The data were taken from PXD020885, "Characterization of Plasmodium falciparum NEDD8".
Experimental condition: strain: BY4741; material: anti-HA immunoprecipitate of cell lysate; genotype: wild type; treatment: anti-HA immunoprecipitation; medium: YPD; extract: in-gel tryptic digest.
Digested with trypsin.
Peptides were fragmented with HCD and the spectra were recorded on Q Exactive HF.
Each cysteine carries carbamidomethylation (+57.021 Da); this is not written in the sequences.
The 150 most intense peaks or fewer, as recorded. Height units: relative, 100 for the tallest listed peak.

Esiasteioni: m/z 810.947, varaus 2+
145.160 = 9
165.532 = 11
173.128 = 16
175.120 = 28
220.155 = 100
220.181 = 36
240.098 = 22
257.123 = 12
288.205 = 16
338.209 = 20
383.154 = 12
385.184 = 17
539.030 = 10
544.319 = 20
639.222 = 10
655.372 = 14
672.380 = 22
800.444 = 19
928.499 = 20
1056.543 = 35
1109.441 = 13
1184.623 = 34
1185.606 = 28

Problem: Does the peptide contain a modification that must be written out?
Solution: Yes - cyclisation to pyroglutamate on the N-terminus.

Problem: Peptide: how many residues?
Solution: It has 13 residues.

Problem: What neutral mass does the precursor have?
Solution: Evaluating 2 × (m/z − 1.00728) gives 1619.879 Da.

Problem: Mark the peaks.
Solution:
m/z 175.120: y1 +R
m/z 288.205: y2 +L
m/z 544.319: y4 +QQ
m/z 672.380: y5 +Q
m/z 800.444: y6 +Q
m/z 928.499: y7 +Q
m/z 1056.543: y8 +Q
m/z 1184.623: y9 +Q
m/z 338.209: b3 +[-17.0265]-QLL
m/z 257.123: internal QQ
m/z 385.184: internal QQQ

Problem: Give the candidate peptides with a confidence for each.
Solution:
1. [-17.0265]-QLLVQQQQQQQLR, probability 99%